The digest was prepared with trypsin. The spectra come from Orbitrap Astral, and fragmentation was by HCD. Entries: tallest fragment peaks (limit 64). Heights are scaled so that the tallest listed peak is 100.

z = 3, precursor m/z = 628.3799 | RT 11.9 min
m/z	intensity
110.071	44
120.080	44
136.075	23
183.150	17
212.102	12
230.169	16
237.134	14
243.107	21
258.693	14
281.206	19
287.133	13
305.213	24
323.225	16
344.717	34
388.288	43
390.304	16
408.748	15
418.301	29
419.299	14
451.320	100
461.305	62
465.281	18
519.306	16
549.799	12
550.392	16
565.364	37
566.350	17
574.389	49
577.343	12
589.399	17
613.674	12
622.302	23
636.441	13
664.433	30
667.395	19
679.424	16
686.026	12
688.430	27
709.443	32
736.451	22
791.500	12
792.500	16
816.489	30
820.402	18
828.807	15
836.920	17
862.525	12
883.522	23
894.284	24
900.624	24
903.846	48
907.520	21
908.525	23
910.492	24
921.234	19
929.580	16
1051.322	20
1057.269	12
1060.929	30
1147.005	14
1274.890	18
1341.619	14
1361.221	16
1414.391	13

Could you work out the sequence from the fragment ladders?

The 3+ precursor at m/z 628.3799 corresponds to a neutral mass of 1882.118 Da.

Reading from the C-terminal end, the y series starts at water plus a proton (19.018):
y1 451.320: +432.302 = K(+304.21)
y2 566.350: +115.030 = D
y3 679.424: +113.074 = L/I
y4 736.451: +57.027 = G
y5 883.522: +147.071 = F
From the end of the y ladder to the whole peptide (MH+): 999.60 = residues left unassigned

The b-ion series, read from the N-terminus, with a start of 1.007 (one proton):
b? 461.305: +460.298 = possibly R, or G + V, after taking off the terminal +304.21
b? 574.389: +113.084 = L/I
b? 688.430: +114.041 = N
b? 816.489: +128.059 = Q
b? 929.580: +113.091 = L/I

From b 929.580, y 883.522 and the neutral mass: 71.03 = A

So far the sequence reads [460.298]LNQLAFGLDK(+304.21), with masses in place of the unread parts. L is written for L/I.

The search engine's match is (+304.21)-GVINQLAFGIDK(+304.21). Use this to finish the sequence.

Gap 460.298 -> (+304.21)-GV (460.297)
The peptide's calculated mass is 1882.117 Da.

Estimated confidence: 0.99
Explained peaks:
- immonium F, 120.080
- intact tag, 305.213
- y1, 451.320
- b2, 461.305
- y2, 566.350
- b3, 574.389
- y3, 679.424
- b4, 688.430
- y4, 736.451
- b5, 816.489
- y5, 883.522
- b6, 929.580